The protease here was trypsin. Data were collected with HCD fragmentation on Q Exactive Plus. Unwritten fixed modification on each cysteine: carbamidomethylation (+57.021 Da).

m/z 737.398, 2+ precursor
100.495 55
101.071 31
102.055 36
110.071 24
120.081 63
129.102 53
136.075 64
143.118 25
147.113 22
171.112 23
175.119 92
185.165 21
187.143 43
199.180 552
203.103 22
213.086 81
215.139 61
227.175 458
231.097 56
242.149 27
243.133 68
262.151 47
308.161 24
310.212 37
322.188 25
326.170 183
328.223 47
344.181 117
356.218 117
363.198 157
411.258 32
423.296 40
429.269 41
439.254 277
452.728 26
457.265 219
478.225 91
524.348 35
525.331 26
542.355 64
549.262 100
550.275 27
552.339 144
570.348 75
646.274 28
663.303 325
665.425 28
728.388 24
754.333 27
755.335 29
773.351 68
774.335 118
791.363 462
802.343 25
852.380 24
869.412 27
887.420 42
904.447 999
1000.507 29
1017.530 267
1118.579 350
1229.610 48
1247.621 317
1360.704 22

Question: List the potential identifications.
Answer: LLETILQNADTSR
Conf.: 99%

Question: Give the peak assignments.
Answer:
175.119: y1
262.151: y2
363.198: y3
478.225: y4
549.262: y5
663.303: y6
791.363: y7
904.447: y8
452.728: y8++
1017.530: y9
1118.579: y10
1247.621: y11
1360.704: y12
227.175: b2
356.218: b3
457.265: b4
570.348: b5
646.274: y6-NH3
773.351: y7-H2O
774.335: y7-NH3
887.420: y8-NH3
1000.507: y9-NH3
1229.610: y11-H2O
439.254: b4-H2O
552.339: b5-H2O
665.425: b6-H2O
199.180: a2
328.223: a3
429.269: a4
542.355: a5
728.388: prec-H2O++
187.143: int. TI-CO
203.103: int. ET-CO
213.086: int. ET-H2O
215.139: int. TI
231.097: int. ET
242.149: int. LQ
243.133: int. LE
326.170: int. LET-H2O
344.181: int. LET
101.071: Imm-Q
102.055: Imm-E

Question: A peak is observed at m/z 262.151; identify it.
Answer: The peak at m/z 262.151 is assigned to y2, which represents the last 2 residues (SR), charge 1+.

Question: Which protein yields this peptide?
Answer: HECT-type E3 ubiquitin transferase (AXG93_3857s1340, A0A176W5Q2), residues 797 to 809; it is shared, with other genes numbering 1.

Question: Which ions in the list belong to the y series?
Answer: y1, y2, y3, y4, y5, y6, y7, y8, y9, y10, y11 and y12.